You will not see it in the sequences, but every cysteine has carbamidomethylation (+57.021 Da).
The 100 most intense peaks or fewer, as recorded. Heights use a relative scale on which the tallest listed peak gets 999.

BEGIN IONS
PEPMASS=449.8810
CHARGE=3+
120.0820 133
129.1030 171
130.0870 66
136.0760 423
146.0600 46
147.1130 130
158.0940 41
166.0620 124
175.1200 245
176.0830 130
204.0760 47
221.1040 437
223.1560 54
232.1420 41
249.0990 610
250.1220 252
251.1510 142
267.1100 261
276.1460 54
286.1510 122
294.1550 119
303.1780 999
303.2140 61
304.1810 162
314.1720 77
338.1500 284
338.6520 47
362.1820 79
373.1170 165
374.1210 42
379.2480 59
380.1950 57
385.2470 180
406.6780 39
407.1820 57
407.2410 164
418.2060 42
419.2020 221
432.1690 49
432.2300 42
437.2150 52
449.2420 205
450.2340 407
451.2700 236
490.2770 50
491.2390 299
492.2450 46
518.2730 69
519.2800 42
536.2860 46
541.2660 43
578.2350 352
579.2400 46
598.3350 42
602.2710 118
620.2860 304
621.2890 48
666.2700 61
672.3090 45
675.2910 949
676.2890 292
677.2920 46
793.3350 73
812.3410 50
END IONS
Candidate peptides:
1. EHLGVHPCDQR [99%]
Modified residues: only the fixed ones | Formula: C55H86N20O18S | Calculated mass: 1346.6150 Da | Explained intensity: 57% | Cleavages seen: 9 of 10 | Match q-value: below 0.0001 | From protein: Phosphoglycerate mutase-like protein 1 (At5g64460, Q9FGF0) | Residues: 135-145 | Organism: Arabidopsis thaliana | Order not fixed by the main ion series: E1-H2
Fragment annotation: 158.0940 y(1)-NH3 | 175.1200 y(1) | 223.1560 internal HL-CO | 249.0990 b(2)-H2O | 251.1510 internal HL | 267.1100 b(2) | 286.1510 y(2)-NH3 | 294.1550 internal GVH | 303.1780 y(2) | 304.1810 y(2) isotope | 338.1500 y(5)++ | 338.6520 y(5)++ isotope | 362.1820 b(3)-H2O | 373.1170 internal PCD | 374.1210 internal PCD isotope | 380.1950 b(3) | 406.6780 y(6)++ | 407.2410 internal HLGV | 418.2060 y(3) | 419.2020 b(4)-H2O | 437.2150 b(4) | 518.2730 b(5)-H2O | 519.2800 b(5)-H2O isotope | 536.2860 b(5) | 541.2660 y(9)++ | 578.2350 y(4) | 579.2400 y(4) isotope | 675.2910 y(5) | 676.2890 y(5) isotope | 677.2920 y(5) 2nd isotope | 812.3410 y(6)

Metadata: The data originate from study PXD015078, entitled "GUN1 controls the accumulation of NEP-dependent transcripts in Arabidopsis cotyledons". Taxon: Arabidopsis thaliana. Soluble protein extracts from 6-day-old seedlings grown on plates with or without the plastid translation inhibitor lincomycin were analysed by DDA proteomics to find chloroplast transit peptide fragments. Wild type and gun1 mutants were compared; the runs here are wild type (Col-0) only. Conditions of this sample: strain: Col-0; genotype: wild type; material: seedlings (cotyledons); treatment: none (no lincomycin); time: 6 days after sowing; extract: soluble protein fraction. The peptides come from proteins digested with trypsin. Measurements were performed with Q Exactive as the instrument.